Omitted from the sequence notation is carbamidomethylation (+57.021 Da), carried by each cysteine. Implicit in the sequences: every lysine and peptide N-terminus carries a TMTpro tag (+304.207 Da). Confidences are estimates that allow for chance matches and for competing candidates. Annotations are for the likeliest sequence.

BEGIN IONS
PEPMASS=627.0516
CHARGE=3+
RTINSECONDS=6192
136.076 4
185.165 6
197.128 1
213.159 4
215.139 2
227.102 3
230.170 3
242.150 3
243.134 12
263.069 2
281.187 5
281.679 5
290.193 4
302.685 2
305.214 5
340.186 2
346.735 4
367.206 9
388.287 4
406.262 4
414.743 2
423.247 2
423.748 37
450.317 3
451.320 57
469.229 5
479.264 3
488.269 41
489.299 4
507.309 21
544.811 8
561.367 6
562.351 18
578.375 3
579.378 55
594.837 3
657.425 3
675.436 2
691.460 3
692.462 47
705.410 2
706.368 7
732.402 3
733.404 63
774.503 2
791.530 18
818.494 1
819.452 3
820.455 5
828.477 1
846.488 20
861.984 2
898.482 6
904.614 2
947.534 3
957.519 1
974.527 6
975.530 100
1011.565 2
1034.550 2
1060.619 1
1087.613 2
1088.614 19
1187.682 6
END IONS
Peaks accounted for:
451.320	y1 +K
579.378	y2 +Q
290.193	y2^2
692.462	y3 +L
346.735	y3^2
791.530	y4 +V
904.614	y5 +I
406.262	b1 +T
507.309	b2 +T
733.404	b4 +PE
846.488	b5 +L
975.530	b6 +E
1088.614	b7 +I
1187.682	b8 +V
561.367	y2-H2O
562.351	y2-NH3
281.679	y2-NH3^2
675.436	y3-NH3
774.503	y4-NH3
489.299	b2-H2O
828.477	b5-H2O
957.519	b6-H2O
705.410	a4
818.494	a5
947.534	a6
1060.619	a7
185.165	IV-CO internal
213.159	IV internal
215.139	EL-CO internal
227.102	PE internal
242.150	LQ internal
243.134	EL internal
340.186	PEL internal
469.229	PELE internal
305.214	intact tag
Proposed peptides:
#1 TTPELEIVLQK (firm)
Calculated monoisotopic mass: 1878.1323 Da
Precursor error: +0.4 ppm
Backbone bonds with an ion: 9 of 10
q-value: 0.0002
From protein: Elongator complex protein 1 (ELP1, O95163)
Measured neutral mass: 1878.133 Da

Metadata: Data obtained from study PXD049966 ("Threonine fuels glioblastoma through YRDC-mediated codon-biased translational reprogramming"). Source organism: Homo sapiens. Experimental condition: strain: GSC456; material: glioblastoma stem cells; health: glioblastoma; fraction: 04. Enzyme used for proteolysis: trypsin. Instrument = Orbitrap Fusion Lumos; fragmentation = HCD.